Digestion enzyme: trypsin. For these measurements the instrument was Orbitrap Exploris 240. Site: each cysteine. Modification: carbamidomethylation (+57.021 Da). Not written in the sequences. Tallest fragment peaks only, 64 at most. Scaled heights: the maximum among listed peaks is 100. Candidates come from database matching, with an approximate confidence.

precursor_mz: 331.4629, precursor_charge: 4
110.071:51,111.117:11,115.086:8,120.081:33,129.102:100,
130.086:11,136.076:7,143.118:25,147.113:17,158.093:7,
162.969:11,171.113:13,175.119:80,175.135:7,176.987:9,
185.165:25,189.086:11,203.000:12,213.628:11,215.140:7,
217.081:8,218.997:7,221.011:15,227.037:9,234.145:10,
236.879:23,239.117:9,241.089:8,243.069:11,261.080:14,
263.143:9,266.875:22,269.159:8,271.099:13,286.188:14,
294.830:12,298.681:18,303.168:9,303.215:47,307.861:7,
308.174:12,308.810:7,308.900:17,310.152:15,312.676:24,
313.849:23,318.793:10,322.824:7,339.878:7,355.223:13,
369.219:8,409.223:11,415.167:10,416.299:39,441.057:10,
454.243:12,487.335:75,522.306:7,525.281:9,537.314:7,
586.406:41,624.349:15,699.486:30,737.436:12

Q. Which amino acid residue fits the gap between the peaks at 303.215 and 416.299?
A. The spacing comes out at 113.084. That corresponds to leucine or isoleucine (L/I), residue mass 113.084.

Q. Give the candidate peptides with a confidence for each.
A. SKTHAVLVALKR (98%)

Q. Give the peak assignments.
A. 175.119 is y1; 303.215 is y2; 416.299 is y3; 487.335 is y4; 586.406 is y5; 699.486 is y6; 454.243 is b4; 525.281 is b5; 263.143 is b5++; 624.349 is b6; 312.676 is b6++; 737.436 is b7; 369.219 is b7++; 158.093 is y1-NH3; 286.188 is y2-NH3; 143.118 is internal-AV-CO; 171.113 is internal-AV; 239.117 is internal-TH; 308.174 is internal-HAV; 310.152 is internal-THA; 409.223 is internal-THAV; 110.071 is Imm-H

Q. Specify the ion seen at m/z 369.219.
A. That's b7++ at m/z 369.219, in other words the first 7 residues (SKTHAVL), charge 2+.

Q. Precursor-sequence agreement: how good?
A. That is an error of +2.3 ppm, since the calculated m/z is 331.4621.

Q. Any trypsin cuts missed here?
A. 2 left uncut: after K2 and K11.